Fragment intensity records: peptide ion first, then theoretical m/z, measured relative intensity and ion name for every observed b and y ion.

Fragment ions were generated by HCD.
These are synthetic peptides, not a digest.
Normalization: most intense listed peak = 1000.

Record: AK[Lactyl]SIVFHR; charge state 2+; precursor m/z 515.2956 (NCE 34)
moz 175.119 rel_int 230 label y1
moz 272.160 rel_int 256 label b2
moz 279.661 rel_int 9 label y4(2+)
moz 312.178 rel_int 81 label y2
moz 359.193 rel_int 130 label b3
moz 379.719 rel_int 9 label y6(2+)
moz 459.246 rel_int 191 label y3
moz 472.277 rel_int 8 label b4
moz 479.777 rel_int 64 label y7(2+)
moz 558.315 rel_int 242 label y4
moz 671.399 rel_int 184 label y5
moz 758.431 rel_int 1000 label y6
moz 958.547 rel_int 14 label y7

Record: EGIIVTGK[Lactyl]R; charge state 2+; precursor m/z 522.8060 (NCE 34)
moz 175.119 rel_int 207 label y1
moz 187.071 rel_int 266 label b2
moz 300.155 rel_int 271 label b3
moz 375.235 rel_int 16 label y2
moz 413.239 rel_int 38 label b4
moz 432.257 rel_int 239 label y3
moz 533.304 rel_int 888 label y4
moz 632.373 rel_int 1000 label y5
moz 745.457 rel_int 682 label y6
moz 858.541 rel_int 34 label y7
moz 915.562 rel_int 32 label y8

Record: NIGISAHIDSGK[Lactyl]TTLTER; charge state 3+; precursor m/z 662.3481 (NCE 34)
moz 175.119 rel_int 828 label y1
moz 228.134 rel_int 441 label b2
moz 285.156 rel_int 130 label b3
moz 304.162 rel_int 46 label y2
moz 405.209 rel_int 180 label y3
moz 518.293 rel_int 197 label y4
moz 619.341 rel_int 243 label y5
moz 715.368 rel_int 356 label y12(2+)
moz 720.389 rel_int 384 label y6
moz 750.886 rel_int 125 label y13(2+)
moz 794.402 rel_int 284 label y14(2+)
moz 850.944 rel_int 77 label y15(2+)
moz 879.455 rel_int 1000 label y16(2+)
moz 920.505 rel_int 54 label y7
moz 977.526 rel_int 191 label y8
moz 1064.558 rel_int 413 label y9
moz 1065.532 rel_int 269 label b11
moz 1179.585 rel_int 980 label y10
moz 1292.669 rel_int 660 label y11
moz 1429.728 rel_int 204 label y12

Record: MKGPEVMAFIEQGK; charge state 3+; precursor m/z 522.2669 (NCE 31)
moz 147.113 rel_int 1000 label y1
moz 204.134 rel_int 247 label y2
moz 260.143 rel_int 154 label b2
moz 272.133 rel_int 50 label b5(2+)
moz 287.663 rel_int 41 label y5(2+)
moz 321.668 rel_int 11 label b6(2+)
moz 332.193 rel_int 404 label y3
moz 361.198 rel_int 87 label y6(2+)
moz 396.716 rel_int 71 label y7(2+)
moz 414.217 rel_int 44 label b4
moz 422.706 rel_int 11 label b8(2+)
moz 461.235 rel_int 494 label y4
moz 462.236 rel_int 205 label y8(2+)
moz 543.260 rel_int 115 label b5
moz 574.320 rel_int 613 label y5
moz 617.304 rel_int 124 label b11(2+)
moz 642.328 rel_int 401 label b6
moz 653.329 rel_int 60 label y12(2+)
moz 721.388 rel_int 441 label y6
moz 773.368 rel_int 139 label b7
moz 792.425 rel_int 338 label y7
moz 844.406 rel_int 117 label b8
moz 923.466 rel_int 126 label y8
moz 991.474 rel_int 98 label b9

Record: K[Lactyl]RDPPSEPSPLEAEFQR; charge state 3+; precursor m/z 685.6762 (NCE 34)
moz 175.119 rel_int 114 label y1
moz 236.629 rel_int 12 label b3(2+)
moz 285.156 rel_int 34 label b4(2+)
moz 303.178 rel_int 29 label y2
moz 333.682 rel_int 19 label b5(2+)
moz 357.224 rel_int 40 label b2
moz 377.198 rel_int 20 label b6(2+)
moz 441.719 rel_int 49 label b7(2+)
moz 446.730 rel_int 6 label y7(2+)
moz 450.246 rel_int 116 label y3
moz 472.251 rel_int 379 label b3
moz 490.246 rel_int 30 label b8(2+)
moz 495.256 rel_int 432 label y8(2+)
moz 533.762 rel_int 20 label b9(2+)
moz 538.772 rel_int 34 label y9(2+)
moz 569.304 rel_int 133 label b4
moz 579.289 rel_int 127 label y4
moz 582.288 rel_int 5 label b10(2+)
moz 587.299 rel_int 67 label y10(2+)
moz 638.830 rel_int 10 label b11(2+)
moz 650.326 rel_int 368 label y5
moz 666.357 rel_int 9 label b5
moz 738.870 rel_int 6 label b13(2+)
moz 753.389 rel_int 184 label b6
moz 779.368 rel_int 622 label y6
moz 792.389 rel_int 7 label y14(2+)
moz 882.432 rel_int 1000 label b7
moz 892.452 rel_int 294 label y7
moz 979.484 rel_int 11 label b8
moz 989.505 rel_int 862 label y8
moz 1066.516 rel_int 267 label b9
moz 1076.537 rel_int 187 label y9
moz 1173.590 rel_int 287 label y10
moz 1276.653 rel_int 6 label b11
moz 1302.632 rel_int 5 label y11
moz 1389.664 rel_int 11 label y12

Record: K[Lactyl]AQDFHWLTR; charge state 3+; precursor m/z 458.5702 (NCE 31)
moz 175.119 rel_int 640 label y1
moz 272.160 rel_int 345 label b2
moz 276.167 rel_int 210 label y2
moz 356.698 rel_int 261 label y5(2+)
moz 389.251 rel_int 369 label y3
moz 400.219 rel_int 197 label b3
moz 430.232 rel_int 362 label y6(2+)
moz 487.746 rel_int 193 label y7(2+)
moz 493.230 rel_int 87 label b7(2+)
moz 515.246 rel_int 261 label b4
moz 551.775 rel_int 133 label y8(2+)
moz 575.330 rel_int 1000 label y4
moz 587.294 rel_int 744 label y9(2+)
moz 600.296 rel_int 20 label b9(2+)
moz 662.314 rel_int 60 label b5
moz 712.389 rel_int 268 label y5
moz 859.457 rel_int 68 label y6
moz 974.484 rel_int 146 label y7
moz 985.453 rel_int 28 label b7

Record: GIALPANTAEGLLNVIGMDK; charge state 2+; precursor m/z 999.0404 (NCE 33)
moz 147.113 rel_int 51 label y1
moz 171.113 rel_int 453 label b2
moz 242.150 rel_int 1000 label b3
moz 262.140 rel_int 76 label y2
moz 355.234 rel_int 52 label b4
moz 393.180 rel_int 37 label y3
moz 450.202 rel_int 283 label y4
moz 452.287 rel_int 17 label b5
moz 523.324 rel_int 15 label b6
moz 530.297 rel_int 6 label y10(2+)
moz 563.286 rel_int 195 label y5
moz 662.354 rel_int 77 label y6
moz 738.414 rel_int 5 label b8
moz 776.397 rel_int 176 label y7
moz 809.452 rel_int 5 label b9
moz 821.927 rel_int 99 label y16(2+)
moz 878.469 rel_int 29 label y17(2+)
moz 889.481 rel_int 155 label y8
moz 995.516 rel_int 7 label b11
moz 1002.565 rel_int 45 label y9
moz 1059.587 rel_int 271 label y10
moz 1108.600 rel_int 6 label b12
moz 1188.629 rel_int 204 label y11
moz 1259.666 rel_int 180 label y12
moz 1335.727 rel_int 6 label b14
moz 1360.714 rel_int 121 label y13
moz 1474.757 rel_int 101 label y14
moz 1545.794 rel_int 72 label y15
moz 1642.847 rel_int 472 label y16
moz 1755.931 rel_int 8 label y17
moz 1826.968 rel_int 4 label y18

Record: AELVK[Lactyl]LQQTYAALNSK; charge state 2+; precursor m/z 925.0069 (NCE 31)
moz 147.113 rel_int 83 label y1
moz 201.087 rel_int 792 label b2
moz 234.145 rel_int 223 label y2
moz 314.171 rel_int 1000 label b3
moz 348.188 rel_int 460 label y3
moz 413.239 rel_int 332 label b4
moz 461.272 rel_int 345 label y4
moz 532.309 rel_int 258 label y5
moz 542.306 rel_int 127 label b9(2+)
moz 603.346 rel_int 287 label y6
moz 613.356 rel_int 348 label b5
moz 726.440 rel_int 147 label b6
moz 766.409 rel_int 258 label y7
moz 768.425 rel_int 12 label y13(2+)
moz 824.967 rel_int 7 label y14(2+)
moz 854.498 rel_int 39 label b7
moz 867.457 rel_int 331 label y8
moz 889.488 rel_int 7 label y15(2+)
moz 982.557 rel_int 17 label b8
moz 995.516 rel_int 228 label y9
moz 1083.604 rel_int 109 label b9
moz 1123.574 rel_int 480 label y10
moz 1236.658 rel_int 518 label y11
moz 1246.668 rel_int 11 label b10
moz 1436.774 rel_int 302 label y12
moz 1535.843 rel_int 112 label y13
moz 1615.869 rel_int 2 label b14
moz 1648.927 rel_int 21 label y14

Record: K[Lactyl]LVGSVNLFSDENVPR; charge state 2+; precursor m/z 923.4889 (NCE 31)
moz 175.119 rel_int 222 label y1
moz 272.172 rel_int 786 label y2
moz 314.207 rel_int 1000 label b2
moz 371.240 rel_int 116 label y3
moz 413.276 rel_int 725 label b3
moz 442.266 rel_int 27 label b8(2+)
moz 470.297 rel_int 101 label b4
moz 482.230 rel_int 2 label y8(2+)
moz 485.283 rel_int 167 label y4
moz 557.329 rel_int 83 label b5
moz 614.326 rel_int 365 label y5
moz 645.328 rel_int 5 label y11(2+)
moz 656.398 rel_int 13 label b6
moz 729.353 rel_int 146 label y6
moz 738.372 rel_int 5 label b13(2+)
moz 766.889 rel_int 31 label y14(2+)
moz 770.441 rel_int 72 label b7
moz 816.385 rel_int 462 label y7
moz 836.433 rel_int 3 label b15(2+)
moz 883.525 rel_int 32 label b8
moz 963.453 rel_int 687 label y8
moz 1076.537 rel_int 283 label y9
moz 1117.625 rel_int 2 label b10
moz 1190.580 rel_int 583 label y10
moz 1289.648 rel_int 201 label y11
moz 1376.680 rel_int 219 label y12
moz 1433.702 rel_int 901 label y13
moz 1475.738 rel_int 8 label b13
moz 1532.770 rel_int 327 label y14
moz 1574.806 rel_int 5 label b14
moz 1645.854 rel_int 49 label y15